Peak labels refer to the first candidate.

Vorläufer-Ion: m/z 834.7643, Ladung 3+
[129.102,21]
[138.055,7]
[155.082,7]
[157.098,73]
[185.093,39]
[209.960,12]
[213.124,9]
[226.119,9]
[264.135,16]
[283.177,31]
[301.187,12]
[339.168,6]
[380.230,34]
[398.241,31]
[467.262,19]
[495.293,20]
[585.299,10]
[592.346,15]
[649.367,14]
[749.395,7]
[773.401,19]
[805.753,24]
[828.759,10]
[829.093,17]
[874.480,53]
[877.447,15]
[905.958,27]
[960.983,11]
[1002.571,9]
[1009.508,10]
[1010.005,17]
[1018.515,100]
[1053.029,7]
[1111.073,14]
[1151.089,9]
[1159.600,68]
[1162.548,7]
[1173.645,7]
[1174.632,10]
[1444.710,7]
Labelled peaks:
301.187  y3
398.241  y4
495.293  y5
592.346  y6
649.367  y7
874.480  y9
1002.571  y10
1173.645  y12
877.447  y17 2+
905.958  y18 2+
1018.515  y20 2+
1111.073  y22 2+
1159.600  y23 2+
773.401  y23 3+
805.753  y24 3+
185.093  b2
339.168  b4
467.262  b5
749.395  b8
1053.029  b21 2+
129.102  y1-H2O
283.177  y3-H2O
380.230  y4-H2O
960.983  y19-H2O 2+
1009.508  y20-H2O 2+
1010.005  y20-NH3 2+
1151.089  y23-NH3 2+
264.135  b3-H2O
157.098  a2
828.759  p-H2O 3+
829.093  p-NH3 3+
155.082  PG internal
226.119  PQ internal
Proposed sequence: SPPGKPQGPPQ[+0.9840]QEGNKPQGPPPPGK
Confidence: doubtful
Also possible: SPPGKPQGPPQQ[+0.9840]EGNKPQGPPPPGK - doubtful; SPPGKPQGPPQQEGN[+0.9840]KPQGPPPPGK - doubtful
Too few site-determining ions to place the modification firmly.
Organism: Homo sapiens | Observed mass: 2501.271 Da

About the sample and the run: The sample derives from Homo sapiens. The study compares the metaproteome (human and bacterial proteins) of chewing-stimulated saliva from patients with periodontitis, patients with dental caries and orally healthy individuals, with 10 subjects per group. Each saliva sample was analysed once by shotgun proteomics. Conditions of this sample: material: stimulated saliva; extract: LysC and trypsin digest; method: nano-LC C18 reversed phase, Q Exactive HF, top12 DDA HCD. Proteolytic enzyme: trypsin. Fragmentation was done with HCD.